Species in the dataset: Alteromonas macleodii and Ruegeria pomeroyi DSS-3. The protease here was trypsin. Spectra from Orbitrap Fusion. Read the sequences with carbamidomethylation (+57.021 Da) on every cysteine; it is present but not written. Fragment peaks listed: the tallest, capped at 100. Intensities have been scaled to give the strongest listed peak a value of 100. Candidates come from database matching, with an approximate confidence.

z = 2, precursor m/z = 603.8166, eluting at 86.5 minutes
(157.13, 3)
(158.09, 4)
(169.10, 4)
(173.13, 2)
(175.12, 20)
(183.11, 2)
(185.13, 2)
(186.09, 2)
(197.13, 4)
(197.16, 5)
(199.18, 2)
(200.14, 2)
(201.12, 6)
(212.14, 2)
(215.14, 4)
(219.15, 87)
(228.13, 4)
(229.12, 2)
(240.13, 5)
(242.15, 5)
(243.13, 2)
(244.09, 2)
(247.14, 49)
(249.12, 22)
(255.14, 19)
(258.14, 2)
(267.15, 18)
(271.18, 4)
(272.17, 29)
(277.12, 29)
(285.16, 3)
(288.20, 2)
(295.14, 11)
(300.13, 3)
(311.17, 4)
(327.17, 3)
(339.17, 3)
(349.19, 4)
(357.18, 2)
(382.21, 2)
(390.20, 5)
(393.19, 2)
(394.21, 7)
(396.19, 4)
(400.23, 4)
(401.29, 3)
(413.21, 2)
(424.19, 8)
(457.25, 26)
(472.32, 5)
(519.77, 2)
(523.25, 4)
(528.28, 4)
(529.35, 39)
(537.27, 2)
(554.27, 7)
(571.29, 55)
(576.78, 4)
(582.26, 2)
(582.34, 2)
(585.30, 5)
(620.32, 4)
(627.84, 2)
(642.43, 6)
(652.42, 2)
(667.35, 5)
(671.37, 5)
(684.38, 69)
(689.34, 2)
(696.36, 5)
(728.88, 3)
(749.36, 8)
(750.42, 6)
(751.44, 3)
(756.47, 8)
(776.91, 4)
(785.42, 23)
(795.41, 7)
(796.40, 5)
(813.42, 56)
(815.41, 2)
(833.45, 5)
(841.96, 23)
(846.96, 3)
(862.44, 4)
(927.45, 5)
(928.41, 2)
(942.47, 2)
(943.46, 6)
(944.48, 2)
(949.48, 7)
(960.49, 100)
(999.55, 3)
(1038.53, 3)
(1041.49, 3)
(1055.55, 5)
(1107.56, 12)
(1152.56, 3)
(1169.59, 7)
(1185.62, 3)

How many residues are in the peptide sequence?
The peptide is 10 residues long.

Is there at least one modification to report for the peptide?
No, none to report.

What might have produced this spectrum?
1. VFFELNGQPR	0.99

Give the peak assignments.
158.09 = y1-NH3, 175.12 = y1, 200.14 = internal-LN-CO, 215.14 = internal-EL-CO, 219.15 = a2, 228.13 = internal-LN, 243.13 = internal-EL, 247.14 = b2, 249.12 = internal-FE-CO, 255.14 = y2-NH3, 267.15 = internal-FF-CO, 272.17 = y2, 277.12 = internal-FE, 285.16 = internal-LNG, 295.14 = internal-FF, 339.17 = internal-ELN-H2O, 357.18 = internal-ELN, 390.20 = internal-FEL, 394.21 = b3, 400.23 = y3, 413.21 = internal-LNGQ, 424.19 = internal-FFE, 457.25 = y4, 523.25 = b4, 537.27 = internal-FFEL, 554.27 = y5-NH3, 571.29 = y5, 667.35 = y6-NH3, 684.38 = y6, 795.41 = y7-H2O, 813.42 = y7, 942.47 = y8-H2O, 943.46 = y8-NH3, 960.49 = y8, 1107.56 = y9
Looks chimeric with: KLLDRGEAGDNIGALLR [z=3] - 288.20 = y2, 401.29 = y3, 472.32 = y4, 529.35 = y5, 642.43 = y6, 756.47 = y7, 999.55 = y10, 1055.55 = b10, 1169.59 = b11, 1185.62 = y12